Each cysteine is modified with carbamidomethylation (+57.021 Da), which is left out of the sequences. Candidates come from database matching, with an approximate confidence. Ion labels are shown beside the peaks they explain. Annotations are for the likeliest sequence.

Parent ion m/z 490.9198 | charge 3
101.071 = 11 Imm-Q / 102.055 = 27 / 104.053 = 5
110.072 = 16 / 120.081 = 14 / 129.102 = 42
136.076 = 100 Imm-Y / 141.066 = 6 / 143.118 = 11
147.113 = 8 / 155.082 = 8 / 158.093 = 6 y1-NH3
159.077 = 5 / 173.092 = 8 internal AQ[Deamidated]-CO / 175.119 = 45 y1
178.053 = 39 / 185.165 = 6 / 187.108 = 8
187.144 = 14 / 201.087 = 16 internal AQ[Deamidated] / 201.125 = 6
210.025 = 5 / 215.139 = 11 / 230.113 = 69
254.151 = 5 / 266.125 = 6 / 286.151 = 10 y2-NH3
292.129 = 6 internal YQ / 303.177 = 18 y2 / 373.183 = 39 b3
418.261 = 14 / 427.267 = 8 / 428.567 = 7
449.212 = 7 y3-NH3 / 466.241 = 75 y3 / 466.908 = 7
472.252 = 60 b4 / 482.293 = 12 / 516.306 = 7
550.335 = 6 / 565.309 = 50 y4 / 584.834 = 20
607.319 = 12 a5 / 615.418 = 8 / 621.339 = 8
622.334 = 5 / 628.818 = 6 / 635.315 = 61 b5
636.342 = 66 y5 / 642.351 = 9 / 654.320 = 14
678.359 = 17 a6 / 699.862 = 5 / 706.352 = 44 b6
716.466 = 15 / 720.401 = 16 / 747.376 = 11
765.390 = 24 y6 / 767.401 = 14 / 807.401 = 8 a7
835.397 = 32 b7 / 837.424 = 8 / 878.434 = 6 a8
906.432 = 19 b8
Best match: RTDVYAQ[Deamidated]AVYQR (90%)
Precursor mass error: +7.7 ppm | Explained intensity: 59% | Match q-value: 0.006 | Taxon: Burkholderia thailandensis

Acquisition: Organisms in this study: Homo sapiens and Burkholderia thailandensis. The peptides result from digestion with trypsin. Instrument | Q Exactive.